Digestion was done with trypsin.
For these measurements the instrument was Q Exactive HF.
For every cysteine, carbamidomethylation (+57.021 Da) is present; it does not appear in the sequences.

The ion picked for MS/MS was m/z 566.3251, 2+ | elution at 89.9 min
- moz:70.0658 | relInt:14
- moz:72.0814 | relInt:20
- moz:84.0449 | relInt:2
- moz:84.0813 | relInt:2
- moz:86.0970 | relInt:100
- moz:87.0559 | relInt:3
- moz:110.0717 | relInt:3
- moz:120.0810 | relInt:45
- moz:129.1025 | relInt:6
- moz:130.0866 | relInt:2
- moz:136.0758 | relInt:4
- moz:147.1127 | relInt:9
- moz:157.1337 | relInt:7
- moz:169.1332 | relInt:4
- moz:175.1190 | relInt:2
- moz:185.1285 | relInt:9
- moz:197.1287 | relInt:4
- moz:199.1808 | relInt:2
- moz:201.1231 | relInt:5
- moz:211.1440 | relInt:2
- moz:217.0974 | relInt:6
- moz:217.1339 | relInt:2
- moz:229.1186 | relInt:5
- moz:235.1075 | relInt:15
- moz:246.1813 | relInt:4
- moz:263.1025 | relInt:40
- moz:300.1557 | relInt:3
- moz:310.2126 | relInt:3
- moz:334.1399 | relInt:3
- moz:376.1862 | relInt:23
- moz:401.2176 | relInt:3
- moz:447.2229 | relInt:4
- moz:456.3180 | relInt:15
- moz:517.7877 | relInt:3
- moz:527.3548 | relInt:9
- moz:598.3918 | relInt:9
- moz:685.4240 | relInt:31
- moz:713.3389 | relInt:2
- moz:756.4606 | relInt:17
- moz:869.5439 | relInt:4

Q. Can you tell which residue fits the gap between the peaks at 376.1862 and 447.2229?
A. Between the peaks lies a gap of 71.0367, matching alanine (A), for which the residue mass is 71.0371.

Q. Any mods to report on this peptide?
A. No reportable modification.

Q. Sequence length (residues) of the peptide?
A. It has 11 residues.

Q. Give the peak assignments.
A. 147.1127 -> y1 +K, 246.1813 -> y2 +V, 456.3180 -> y4 +PL, 527.3548 -> y5 +A, 598.3918 -> y6 +A, 685.4240 -> y7 +S, 756.4606 -> y8 +A, 869.5439 -> y9 +L, 263.1025 -> b2 +FD, 376.1862 -> b3 +L, 447.2229 -> b4 +A, 129.1025 -> y1-H2O, 130.0866 -> y1-NH3, 235.1075 -> a2, 157.1337 -> internal LA-CO, 185.1285 -> internal LA, 201.1231 -> internal DL-CO, 211.1440 -> internal PL, 229.1186 -> internal DL, 300.1557 -> internal DLA, 310.2126 -> internal PLV, 70.0658 -> Imm-P, 72.0814 -> Imm-V, 84.0813 -> Imm-K-NH3, 86.0970 -> Imm-L/I, 120.0810 -> Imm-F

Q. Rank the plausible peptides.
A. FDLASAAPLVK (firm)

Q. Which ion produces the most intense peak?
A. m/z 86.0970 is identified as Imm-L/I, representing the immonium ion of leucine or isoleucine.